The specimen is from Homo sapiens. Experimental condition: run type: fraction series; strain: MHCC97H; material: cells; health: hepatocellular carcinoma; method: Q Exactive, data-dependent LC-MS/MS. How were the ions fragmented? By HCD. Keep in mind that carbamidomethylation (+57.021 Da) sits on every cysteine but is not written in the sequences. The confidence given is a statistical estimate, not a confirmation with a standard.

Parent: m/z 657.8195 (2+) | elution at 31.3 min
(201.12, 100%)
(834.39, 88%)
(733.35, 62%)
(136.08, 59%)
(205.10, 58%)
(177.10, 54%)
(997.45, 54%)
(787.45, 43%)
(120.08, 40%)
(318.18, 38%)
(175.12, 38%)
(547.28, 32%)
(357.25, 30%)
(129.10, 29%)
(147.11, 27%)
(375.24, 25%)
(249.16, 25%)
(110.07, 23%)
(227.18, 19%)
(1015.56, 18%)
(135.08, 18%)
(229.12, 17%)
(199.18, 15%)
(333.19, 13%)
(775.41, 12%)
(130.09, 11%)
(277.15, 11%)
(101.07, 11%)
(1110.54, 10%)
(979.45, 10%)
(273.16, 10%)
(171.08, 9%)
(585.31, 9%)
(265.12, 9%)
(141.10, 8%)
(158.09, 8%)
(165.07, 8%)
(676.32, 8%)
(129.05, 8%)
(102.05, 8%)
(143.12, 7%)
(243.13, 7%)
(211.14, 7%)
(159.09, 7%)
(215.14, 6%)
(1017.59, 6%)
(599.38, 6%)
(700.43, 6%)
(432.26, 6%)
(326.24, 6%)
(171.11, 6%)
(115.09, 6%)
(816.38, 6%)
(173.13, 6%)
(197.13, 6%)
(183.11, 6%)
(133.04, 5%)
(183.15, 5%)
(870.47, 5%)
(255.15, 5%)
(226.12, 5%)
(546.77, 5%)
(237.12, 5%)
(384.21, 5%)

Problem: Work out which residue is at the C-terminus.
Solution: R (arginine).

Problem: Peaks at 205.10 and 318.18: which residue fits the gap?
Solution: Delta = 113.08; match: leucine or isoleucine (L/I) (residue mass 113.08).

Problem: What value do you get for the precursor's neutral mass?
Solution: 1313.624 Da. Working: subtract the proton mass 1.00728 from the m/z, then multiply by 2.

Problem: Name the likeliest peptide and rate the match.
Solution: GFLYTGEGDTVR, 0.99

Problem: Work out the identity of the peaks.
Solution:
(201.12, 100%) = TV internal
(834.39, 88%) = y8
(733.35, 62%) = y7
(136.08, 59%) = Imm-Y
(205.10, 58%) = b2
(177.10, 54%) = a2
(997.45, 54%) = y9
(787.45, 43%) = unassigned
(120.08, 40%) = Imm-F
(318.18, 38%) = b3
(175.12, 38%) = y1
(547.28, 32%) = y5
(357.25, 30%) = unassigned
(129.10, 29%) = unassigned
(147.11, 27%) = unassigned
(375.24, 25%) = y3
(249.16, 25%) = LY-CO internal
(110.07, 23%) = unassigned
(227.18, 19%) = unassigned
(1015.56, 18%) = unassigned
(135.08, 18%) = unassigned
(229.12, 17%) = unassigned
(199.18, 15%) = unassigned
(333.19, 13%) = unassigned
(775.41, 12%) = unassigned
(130.09, 11%) = unassigned
(277.15, 11%) = LY internal
(101.07, 11%) = unassigned
(1110.54, 10%) = y10
(979.45, 10%) = y9-H2O
(273.16, 10%) = unassigned
(171.08, 9%) = unassigned
(585.31, 9%) = unassigned
(265.12, 9%) = YT internal
(141.10, 8%) = unassigned
(158.09, 8%) = y1-NH3
(165.07, 8%) = unassigned
(676.32, 8%) = y6
(129.05, 8%) = unassigned
(102.05, 8%) = Imm-E
(143.12, 7%) = unassigned
(243.13, 7%) = unassigned
(211.14, 7%) = unassigned
(159.09, 7%) = unassigned
(215.14, 6%) = unassigned
(1017.59, 6%) = unassigned
(599.38, 6%) = unassigned
(700.43, 6%) = unassigned
(432.26, 6%) = unassigned
(326.24, 6%) = unassigned
(171.11, 6%) = unassigned
(115.09, 6%) = unassigned
(816.38, 6%) = y8-H2O
(173.13, 6%) = TV-CO internal
(197.13, 6%) = unassigned
(183.11, 6%) = TV-H2O internal
(133.04, 5%) = unassigned
(183.15, 5%) = unassigned
(870.47, 5%) = unassigned
(255.15, 5%) = unassigned
(226.12, 5%) = unassigned
(546.77, 5%) = y10-H2O^2+
(237.12, 5%) = YT-CO internal
(384.21, 5%) = unassigned

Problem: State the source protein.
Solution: E3 ubiquitin-protein ligase XIAP (XIAP, P98170), residues 51 to 62.